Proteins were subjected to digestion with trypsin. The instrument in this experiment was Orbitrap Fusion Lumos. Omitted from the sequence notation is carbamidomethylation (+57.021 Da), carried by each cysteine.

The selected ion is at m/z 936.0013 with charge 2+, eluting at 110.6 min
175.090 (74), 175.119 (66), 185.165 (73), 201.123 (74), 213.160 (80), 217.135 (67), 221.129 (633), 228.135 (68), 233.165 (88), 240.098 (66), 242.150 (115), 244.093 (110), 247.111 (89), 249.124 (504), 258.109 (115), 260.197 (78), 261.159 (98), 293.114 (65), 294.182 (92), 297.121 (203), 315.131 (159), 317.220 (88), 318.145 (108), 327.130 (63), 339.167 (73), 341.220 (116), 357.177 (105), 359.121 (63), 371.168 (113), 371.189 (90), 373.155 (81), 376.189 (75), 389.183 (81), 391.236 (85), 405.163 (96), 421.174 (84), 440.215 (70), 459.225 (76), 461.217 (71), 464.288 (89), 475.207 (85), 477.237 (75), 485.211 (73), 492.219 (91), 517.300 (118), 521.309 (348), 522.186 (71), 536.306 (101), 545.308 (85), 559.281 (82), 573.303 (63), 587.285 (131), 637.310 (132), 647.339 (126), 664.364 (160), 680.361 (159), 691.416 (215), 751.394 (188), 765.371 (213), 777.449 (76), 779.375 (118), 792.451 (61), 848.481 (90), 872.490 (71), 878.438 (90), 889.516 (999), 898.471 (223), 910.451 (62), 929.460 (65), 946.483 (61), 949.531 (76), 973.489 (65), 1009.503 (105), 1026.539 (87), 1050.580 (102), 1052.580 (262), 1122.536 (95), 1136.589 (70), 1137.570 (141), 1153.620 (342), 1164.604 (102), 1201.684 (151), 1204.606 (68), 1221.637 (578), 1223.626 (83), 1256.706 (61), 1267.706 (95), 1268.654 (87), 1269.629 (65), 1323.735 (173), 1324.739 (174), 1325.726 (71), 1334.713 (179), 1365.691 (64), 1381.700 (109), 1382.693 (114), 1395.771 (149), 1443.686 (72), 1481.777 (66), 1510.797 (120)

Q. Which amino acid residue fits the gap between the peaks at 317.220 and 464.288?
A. With a residue mass of 147.068, phenylalanine (F) matches the gap of 147.068.

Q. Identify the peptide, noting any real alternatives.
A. TFLDAGLTYPTGLGFGLK, 0.99

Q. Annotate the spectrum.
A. {"y9": 889.516, "a2": 221.129, "b2": 249.124, "y5": 521.309, "y11": 1153.620, "y10": 1052.580, "y7": 691.416, "y13 M+1": 1324.739, "y13": 1323.735, "b6-H2O": 587.285, "internal AGL": 242.150, "internal DAG": 244.093, "internal LDAG": 357.177, "y4": 464.288, "y3": 317.220, "y2": 260.197, "b4-H2O": 459.225, "internal FLD": 376.189, "b4": 477.237, "y9-NH3": 872.490, "internal GLG": 228.135, "internal PTGLGF": 573.303}